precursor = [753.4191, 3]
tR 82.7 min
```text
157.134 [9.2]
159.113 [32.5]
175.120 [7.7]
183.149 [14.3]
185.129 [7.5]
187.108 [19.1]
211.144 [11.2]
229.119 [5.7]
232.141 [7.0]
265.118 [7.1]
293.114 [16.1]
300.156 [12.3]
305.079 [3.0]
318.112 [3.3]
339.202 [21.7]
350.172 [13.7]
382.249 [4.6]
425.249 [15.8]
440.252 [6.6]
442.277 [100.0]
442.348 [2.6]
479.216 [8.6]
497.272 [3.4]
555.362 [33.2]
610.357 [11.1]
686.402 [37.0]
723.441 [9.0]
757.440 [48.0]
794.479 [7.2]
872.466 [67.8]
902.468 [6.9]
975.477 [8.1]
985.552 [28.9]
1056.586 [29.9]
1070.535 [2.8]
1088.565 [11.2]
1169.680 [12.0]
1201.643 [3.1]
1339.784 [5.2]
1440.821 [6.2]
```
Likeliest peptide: SVYEPLQTGLIAIDAMIPIGR via the M+1 peak
Confidence: very strong
Other candidates: nothing close
PTMs: none | Elemental formula: C102H169N25O30S | Calculated mass: 2256.2188 Da | Backbone bonds with an ion: 16 of 20 | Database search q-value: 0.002 | Neutral mass: 2257.235 Da (M+1 peak)
Peak annotations:
- y4, 442.277
- y8, 872.466
- y7, 757.440
- y6, 686.402
- y5, 555.362
- a2, 159.113
- y10, 1056.586
- y9, 985.552
- int. PLQ, 339.202
- b2, 187.108
- int. YE, 293.114
- y4-NH3, 425.249
- int. PL-CO, 183.149
- b3, 350.172
- int. AID, 300.156
- y11, 1169.680
- int. PL, 211.144
- b10, 1088.565
- int. PLQTGL, 610.357
- int. IA-CO, 157.134
- b4, 479.216
- b9, 975.477
- y1, 175.120
- int. IA, 185.129
- int. YE-CO, 265.118
- y2, 232.141
- int. PLQT, 440.252
- y14, 1440.821
- int. ID, 229.119
- y13, 1339.784
- int. PLQTG, 497.272
- int. DAM, 318.112
- b11, 1201.643

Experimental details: The digest was prepared with trypsin. Measured on Q Exactive HF (HCD).